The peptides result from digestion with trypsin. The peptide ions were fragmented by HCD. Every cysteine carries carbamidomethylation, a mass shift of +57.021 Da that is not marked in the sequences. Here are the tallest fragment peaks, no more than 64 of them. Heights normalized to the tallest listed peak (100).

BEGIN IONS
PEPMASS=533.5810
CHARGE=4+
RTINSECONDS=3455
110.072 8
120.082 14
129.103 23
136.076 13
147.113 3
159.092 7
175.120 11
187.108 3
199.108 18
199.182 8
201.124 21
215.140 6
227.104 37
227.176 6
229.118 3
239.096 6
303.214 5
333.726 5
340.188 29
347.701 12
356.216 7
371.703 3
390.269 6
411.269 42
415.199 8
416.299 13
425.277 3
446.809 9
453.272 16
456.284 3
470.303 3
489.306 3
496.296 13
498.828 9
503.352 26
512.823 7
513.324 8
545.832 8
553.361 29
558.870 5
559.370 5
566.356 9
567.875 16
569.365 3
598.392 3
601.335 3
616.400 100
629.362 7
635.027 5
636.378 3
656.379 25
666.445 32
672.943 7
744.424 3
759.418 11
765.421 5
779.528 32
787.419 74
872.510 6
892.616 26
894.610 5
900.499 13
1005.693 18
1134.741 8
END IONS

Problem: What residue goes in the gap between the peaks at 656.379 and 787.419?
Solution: Observed 131.040, residue mass 131.040, matched to methionine (M).

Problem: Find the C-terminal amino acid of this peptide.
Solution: The residue is arginine (R).

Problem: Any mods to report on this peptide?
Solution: No, none.

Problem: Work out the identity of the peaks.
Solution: 616.400: y10^2, 787.419: b6, 411.269: y10^3, 227.104: int(PE), 666.445: y5, 779.528: y6, 553.361: y4, 340.188: b3-17, 503.352: y8^2, 892.616: y7, 656.379: b5, 201.124: int(LD-28), 1005.693: y8, 199.108: int(PE-28), 567.875: y9^2, 453.272: b4-17, 900.499: b7, 416.299: y3, 175.120: y1, 446.809: y7^2, 566.356: int(PEILI), 415.199: int(DLW), 1134.741: y9, 110.072: H immonium, 199.182: int(IL-28), 159.092: W immonium, 672.943: y11^2, 390.269: y6^2, 872.510: a7, 227.176: int(IL), 559.370: y9-18^2+i, 333.726: y5^2, 558.870: y9-18^2, 303.214: y2, 470.303: b4, 229.118: int(LD)

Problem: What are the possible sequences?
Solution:
  KLDLWMLPEILIIHLKR | 90%

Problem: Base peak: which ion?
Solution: The peak at m/z 616.400 is assigned to y10^2, which represents the last 10 residues (PEILIIHLKR), charge 2+.

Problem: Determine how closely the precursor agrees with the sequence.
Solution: m/z calculated: 533.5761. Resulting error: +9.3 ppm.

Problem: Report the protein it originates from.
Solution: Ubiquitin carboxyl-terminal hydrolase 11 (USP11, P51784), residues 814 to 830.